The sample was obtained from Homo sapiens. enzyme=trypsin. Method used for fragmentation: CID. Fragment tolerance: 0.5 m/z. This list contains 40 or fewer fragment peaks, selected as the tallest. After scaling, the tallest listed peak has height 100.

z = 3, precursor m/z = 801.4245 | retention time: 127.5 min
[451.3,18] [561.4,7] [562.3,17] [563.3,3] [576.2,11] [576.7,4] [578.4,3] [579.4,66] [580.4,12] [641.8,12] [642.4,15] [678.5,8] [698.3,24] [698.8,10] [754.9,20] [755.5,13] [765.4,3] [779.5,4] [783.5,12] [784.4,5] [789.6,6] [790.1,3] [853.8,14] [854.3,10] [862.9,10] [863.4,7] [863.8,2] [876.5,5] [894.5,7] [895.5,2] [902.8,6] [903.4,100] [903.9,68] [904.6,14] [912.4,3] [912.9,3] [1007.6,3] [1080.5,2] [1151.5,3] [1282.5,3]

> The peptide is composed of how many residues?
16 amino acid residues.

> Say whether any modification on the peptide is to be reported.
Yes. Modification(s): a TMTpro tag on the N-terminus and a TMTpro tag on K16.

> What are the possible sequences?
{"[+304.2071]-TDSDEEVAMLLDTVQK[+304.2071]": 0.99}

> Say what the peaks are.
y1 451.3 | y2 579.4 | y3 678.5 | y4 779.5 | y5 894.5 | y6 1007.6 | b7 1080.5 | b8 1151.5 | b8++ 576.2 | b9 1282.5 | b9++ 641.8 | b10++ 698.3 | b11++ 754.9 | b13++ 862.9 | b14++ 912.4 | y2-NH3 562.3 | y5-H2O 876.5 | b13-H2O++ 853.8 | b14-H2O++ 903.4 | y2-NH3 13C 563.3 | y5 13C 895.5